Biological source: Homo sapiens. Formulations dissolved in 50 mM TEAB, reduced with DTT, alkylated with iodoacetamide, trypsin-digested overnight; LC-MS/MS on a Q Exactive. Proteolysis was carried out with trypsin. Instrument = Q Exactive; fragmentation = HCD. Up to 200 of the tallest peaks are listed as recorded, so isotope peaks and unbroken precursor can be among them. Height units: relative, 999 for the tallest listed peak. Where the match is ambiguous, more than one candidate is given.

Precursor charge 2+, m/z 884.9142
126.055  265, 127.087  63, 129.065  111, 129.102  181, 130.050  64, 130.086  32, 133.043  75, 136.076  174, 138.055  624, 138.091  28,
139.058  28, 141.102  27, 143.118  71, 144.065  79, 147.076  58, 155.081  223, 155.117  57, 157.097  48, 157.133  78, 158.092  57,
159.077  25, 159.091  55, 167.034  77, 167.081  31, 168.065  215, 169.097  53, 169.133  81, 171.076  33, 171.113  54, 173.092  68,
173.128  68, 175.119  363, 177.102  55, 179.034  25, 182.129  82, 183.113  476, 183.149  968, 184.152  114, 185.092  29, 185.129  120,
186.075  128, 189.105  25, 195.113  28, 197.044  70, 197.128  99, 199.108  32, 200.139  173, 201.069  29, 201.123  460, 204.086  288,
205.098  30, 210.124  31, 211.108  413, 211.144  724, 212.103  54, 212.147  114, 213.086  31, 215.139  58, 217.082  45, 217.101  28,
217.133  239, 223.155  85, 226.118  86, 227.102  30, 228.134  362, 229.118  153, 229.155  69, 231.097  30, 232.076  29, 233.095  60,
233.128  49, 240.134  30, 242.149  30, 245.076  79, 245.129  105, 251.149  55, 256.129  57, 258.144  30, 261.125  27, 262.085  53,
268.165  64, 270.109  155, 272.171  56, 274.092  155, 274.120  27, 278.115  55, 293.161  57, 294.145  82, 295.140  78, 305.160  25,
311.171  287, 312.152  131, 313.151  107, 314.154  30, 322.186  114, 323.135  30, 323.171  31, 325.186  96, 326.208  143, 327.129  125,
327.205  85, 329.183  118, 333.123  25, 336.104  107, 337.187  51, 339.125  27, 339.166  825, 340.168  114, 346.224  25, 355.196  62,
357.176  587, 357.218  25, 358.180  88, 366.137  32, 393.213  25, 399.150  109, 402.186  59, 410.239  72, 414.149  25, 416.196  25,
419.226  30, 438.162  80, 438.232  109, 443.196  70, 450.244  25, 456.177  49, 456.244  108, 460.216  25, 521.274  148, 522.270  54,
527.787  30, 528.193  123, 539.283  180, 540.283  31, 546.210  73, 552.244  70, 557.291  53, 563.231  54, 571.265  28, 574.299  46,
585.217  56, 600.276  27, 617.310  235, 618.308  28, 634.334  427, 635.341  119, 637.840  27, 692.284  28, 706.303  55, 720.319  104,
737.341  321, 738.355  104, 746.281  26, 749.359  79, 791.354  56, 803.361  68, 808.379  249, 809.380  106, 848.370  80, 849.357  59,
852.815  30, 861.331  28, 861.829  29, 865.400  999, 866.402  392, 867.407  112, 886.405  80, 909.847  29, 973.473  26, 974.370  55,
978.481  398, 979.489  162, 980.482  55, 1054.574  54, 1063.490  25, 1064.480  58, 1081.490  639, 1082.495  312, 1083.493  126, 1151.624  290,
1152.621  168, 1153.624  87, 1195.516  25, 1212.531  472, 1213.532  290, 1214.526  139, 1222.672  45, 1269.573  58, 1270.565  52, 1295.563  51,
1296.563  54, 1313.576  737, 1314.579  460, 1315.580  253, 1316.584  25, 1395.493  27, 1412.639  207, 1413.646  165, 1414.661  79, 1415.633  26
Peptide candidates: {"EVQVTMCIGACPSQFR": "99%"}
Formula: C74H121N21O23S3; Calculated monoisotopic mass: 1767.8106 Da; Precursor mass error: +1.8 ppm; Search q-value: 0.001; Species: Homo sapiens; Observed mass: 1767.814 Da
Assignments: int GA 129.065 | int IG-CO 143.118 | int PS-CO 157.097 | y1-NH3 158.092 | int PS-H2O 167.081 | int IG 171.113 | y1 175.119 | int PS 185.092 | int CI-CO 189.105 | int VQ-CO 200.139 | int CP 201.069 | a2 201.123 | int TM-CO 205.098 | b2-H2O 211.108 | int CI 217.101 | int VQ 228.134 | b2 229.118 | int GAC 232.076 | int TM 233.095 | int IGA 242.149 | int CIG 274.120 | int PSQ-H2O 295.140 | y2-NH3 305.160 | int PSQ 313.151 | int PSQ iso1 314.154 | y2 322.186 | int VQV 327.205 | a3 329.183 | int TMC 336.104 | b3-H2O 339.166 | b3-H2O iso1 340.168 | b3 357.176 | b3 iso1 358.180 | b4-H2O 438.232 | y3 450.244 | b4 456.244 | int PSQF 460.216 | b5-H2O 539.283 | b5-H2O iso1 540.283 | b5 557.291 | y5-NH3 617.310 | y5-NH3 iso1 618.308 | y5 634.334 | y5 iso1 635.341 | y6-NH3 720.319 | y6 737.341 | y7 808.379 | y7 iso1 809.380 | y8-NH3 848.370 | y8 865.400 | y8 iso1 866.402 | y8 iso2 867.407 | y9 978.481 | y9 iso1 979.489 | y10-H2O 1063.490 | y10 1081.490 | y10 iso1 1082.495 | y10 iso2 1083.493 | y11-NH3 1195.516 | y11 1212.531 | y11 iso1 1213.532 | y11 iso2 1214.526 | y12-H2O 1295.563 | y12-NH3 1296.563 | y12 1313.576 | y12 iso1 1314.579 | y12 iso2 1315.580 | y12 iso3 1316.584 | y13 1412.639 | y13 iso1 1413.646